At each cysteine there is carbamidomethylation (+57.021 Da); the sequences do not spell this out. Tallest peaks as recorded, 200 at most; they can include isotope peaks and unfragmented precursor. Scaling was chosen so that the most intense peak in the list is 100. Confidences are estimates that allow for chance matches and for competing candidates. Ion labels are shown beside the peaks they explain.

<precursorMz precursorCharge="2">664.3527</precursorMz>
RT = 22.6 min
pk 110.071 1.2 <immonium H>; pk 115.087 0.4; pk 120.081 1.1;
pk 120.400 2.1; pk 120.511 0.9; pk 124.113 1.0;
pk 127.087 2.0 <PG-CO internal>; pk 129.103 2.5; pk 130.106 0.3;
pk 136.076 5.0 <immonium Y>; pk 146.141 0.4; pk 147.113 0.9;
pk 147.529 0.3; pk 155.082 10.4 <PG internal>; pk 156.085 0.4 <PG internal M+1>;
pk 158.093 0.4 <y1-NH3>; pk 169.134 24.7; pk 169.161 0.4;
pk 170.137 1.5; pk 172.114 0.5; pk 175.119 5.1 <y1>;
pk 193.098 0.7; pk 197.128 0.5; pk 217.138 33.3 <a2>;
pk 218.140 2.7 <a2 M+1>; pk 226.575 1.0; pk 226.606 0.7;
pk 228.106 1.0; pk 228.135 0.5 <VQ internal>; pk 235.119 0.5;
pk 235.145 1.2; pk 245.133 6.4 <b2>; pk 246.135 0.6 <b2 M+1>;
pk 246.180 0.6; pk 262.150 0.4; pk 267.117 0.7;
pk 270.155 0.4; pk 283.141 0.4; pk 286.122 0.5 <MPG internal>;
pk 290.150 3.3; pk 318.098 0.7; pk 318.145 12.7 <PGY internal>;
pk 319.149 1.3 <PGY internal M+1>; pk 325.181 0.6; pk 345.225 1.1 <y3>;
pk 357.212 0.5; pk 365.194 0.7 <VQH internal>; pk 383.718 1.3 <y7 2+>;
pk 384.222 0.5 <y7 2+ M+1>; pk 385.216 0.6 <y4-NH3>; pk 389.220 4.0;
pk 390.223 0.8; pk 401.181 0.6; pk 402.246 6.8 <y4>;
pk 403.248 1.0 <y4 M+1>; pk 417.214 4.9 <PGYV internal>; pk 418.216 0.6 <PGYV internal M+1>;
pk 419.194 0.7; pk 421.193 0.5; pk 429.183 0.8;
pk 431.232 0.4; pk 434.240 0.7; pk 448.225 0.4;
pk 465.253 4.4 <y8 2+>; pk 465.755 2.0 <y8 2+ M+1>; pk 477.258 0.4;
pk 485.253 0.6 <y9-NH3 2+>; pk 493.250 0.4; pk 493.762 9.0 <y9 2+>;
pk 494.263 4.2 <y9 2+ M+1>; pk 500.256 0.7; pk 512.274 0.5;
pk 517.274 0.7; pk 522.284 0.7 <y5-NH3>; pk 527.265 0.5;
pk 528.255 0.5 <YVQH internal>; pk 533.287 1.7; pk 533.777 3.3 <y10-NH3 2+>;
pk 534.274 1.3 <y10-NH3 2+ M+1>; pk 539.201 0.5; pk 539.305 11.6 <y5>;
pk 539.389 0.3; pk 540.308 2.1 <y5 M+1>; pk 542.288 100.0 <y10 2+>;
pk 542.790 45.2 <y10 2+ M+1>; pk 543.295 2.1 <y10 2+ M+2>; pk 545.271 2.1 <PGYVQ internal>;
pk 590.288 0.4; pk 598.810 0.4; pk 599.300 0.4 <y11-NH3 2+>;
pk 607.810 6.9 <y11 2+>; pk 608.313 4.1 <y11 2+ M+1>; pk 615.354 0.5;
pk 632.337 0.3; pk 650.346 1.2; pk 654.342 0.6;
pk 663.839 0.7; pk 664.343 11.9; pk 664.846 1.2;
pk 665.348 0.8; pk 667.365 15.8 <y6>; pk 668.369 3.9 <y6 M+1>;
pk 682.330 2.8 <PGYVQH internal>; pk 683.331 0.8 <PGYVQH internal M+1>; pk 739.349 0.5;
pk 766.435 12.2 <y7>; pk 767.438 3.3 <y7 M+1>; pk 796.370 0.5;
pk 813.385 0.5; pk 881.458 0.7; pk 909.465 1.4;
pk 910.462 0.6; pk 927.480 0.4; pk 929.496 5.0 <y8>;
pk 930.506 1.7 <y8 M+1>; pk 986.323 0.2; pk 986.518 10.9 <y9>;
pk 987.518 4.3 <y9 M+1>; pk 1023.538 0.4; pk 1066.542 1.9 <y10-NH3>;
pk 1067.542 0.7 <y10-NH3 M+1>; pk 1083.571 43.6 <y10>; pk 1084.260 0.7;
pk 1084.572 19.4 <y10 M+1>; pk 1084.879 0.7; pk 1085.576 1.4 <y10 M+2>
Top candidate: IMPGYVQHGGIR (very high, 99%)
Modified residues: none | Mass error: +3.1 ppm | Intensity explained: 83% | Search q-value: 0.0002 | Neutral mass: 1326.691 Da

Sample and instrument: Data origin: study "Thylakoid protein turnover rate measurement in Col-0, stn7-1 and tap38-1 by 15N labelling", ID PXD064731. Source species: Arabidopsis thaliana. Experimental condition: strain: Col-0; genotype: wild type; treatment: 15N metabolic labelling. Proteins were cut into peptides with trypsin. Fragment spectra were generated by HCD and measured on Orbitrap Exploris 240.